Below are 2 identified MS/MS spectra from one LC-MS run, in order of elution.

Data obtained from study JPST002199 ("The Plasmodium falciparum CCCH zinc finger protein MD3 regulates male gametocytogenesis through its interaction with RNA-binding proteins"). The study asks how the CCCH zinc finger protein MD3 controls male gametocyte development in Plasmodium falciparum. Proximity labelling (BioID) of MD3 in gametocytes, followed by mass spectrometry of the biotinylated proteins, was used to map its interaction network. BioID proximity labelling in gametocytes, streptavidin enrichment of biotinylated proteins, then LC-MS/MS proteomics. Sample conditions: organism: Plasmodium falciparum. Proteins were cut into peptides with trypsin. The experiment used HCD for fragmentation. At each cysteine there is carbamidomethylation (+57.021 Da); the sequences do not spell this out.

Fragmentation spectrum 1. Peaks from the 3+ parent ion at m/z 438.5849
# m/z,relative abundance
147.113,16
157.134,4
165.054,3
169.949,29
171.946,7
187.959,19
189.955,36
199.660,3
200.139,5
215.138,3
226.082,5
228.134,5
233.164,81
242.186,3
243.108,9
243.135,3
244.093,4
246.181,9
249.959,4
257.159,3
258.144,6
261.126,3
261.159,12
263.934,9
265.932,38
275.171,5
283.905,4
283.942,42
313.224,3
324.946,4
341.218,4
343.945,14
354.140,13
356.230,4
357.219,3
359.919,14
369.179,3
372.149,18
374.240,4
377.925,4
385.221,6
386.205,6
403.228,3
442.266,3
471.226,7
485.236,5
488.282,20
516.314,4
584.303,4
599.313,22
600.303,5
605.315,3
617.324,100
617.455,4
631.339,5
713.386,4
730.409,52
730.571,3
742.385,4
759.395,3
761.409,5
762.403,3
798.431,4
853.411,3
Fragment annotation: y1 = 147.113, b2 = 242.186, y2-H2O = 257.159, y2-NH3 = 258.144, y2 = 275.171, b3 = 313.224, y3-H2O = 385.221, y3-NH3 = 386.205, y3 = 403.228, y4 = 516.314, y5 = 631.339, y6 = 759.395, b7 = 798.431
Best match: LKAIEQDLQQK (confidence 0.90)
Modifications: none | Formula: C57H100N16O19 | Precursor mass error: -1.7 ppm | Backbone bonds with an ion: 8 of 10 | Order not shown by the fragments: L1-K2, I4-E5

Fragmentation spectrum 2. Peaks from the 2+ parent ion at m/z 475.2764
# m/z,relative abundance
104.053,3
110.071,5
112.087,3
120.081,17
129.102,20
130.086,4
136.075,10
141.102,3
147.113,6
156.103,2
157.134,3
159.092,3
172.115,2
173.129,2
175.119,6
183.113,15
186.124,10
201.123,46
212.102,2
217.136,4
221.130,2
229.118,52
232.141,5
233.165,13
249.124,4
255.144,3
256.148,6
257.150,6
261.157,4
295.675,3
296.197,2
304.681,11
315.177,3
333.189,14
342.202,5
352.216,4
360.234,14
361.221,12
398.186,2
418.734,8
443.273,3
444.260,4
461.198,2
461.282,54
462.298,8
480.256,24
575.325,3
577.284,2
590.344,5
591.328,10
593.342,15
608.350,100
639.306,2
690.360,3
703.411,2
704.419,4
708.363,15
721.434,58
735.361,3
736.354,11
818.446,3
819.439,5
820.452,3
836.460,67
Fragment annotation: immonium R-NH3 = 112.087, immonium F = 120.081, y1-H2O = 129.102, y1-NH3 = 130.086, y1 = 147.113, a2 = 201.123, FT-CO internal = 221.130, b2 = 229.118, IF-CO internal = 233.165, FT internal = 249.124, IF internal = 261.157, y5-H2O^2 = 295.675, y5^2 = 304.681, TGR internal = 315.177, b3 = 342.202, y6-H2O^2 = 352.216, y3 = 360.234, y6^2 = 361.221, y7^2 = 418.734, y4-H2O = 443.273, y4-NH3 = 444.260, y4 = 461.282, y5-H2O = 590.344, y5-NH3 = 591.328, y5 = 608.350, y6 = 721.434, y7-H2O = 818.446, y7-NH3 = 819.439, y7 = 836.460
Best match: IDIFTGRK (confidence 0.99)
Modifications: none | Formula: C43H72N12O12 | Precursor mass error: -1.1 ppm | Backbone bonds with an ion: 6 of 7 | Order not shown by the fragments: G6-R7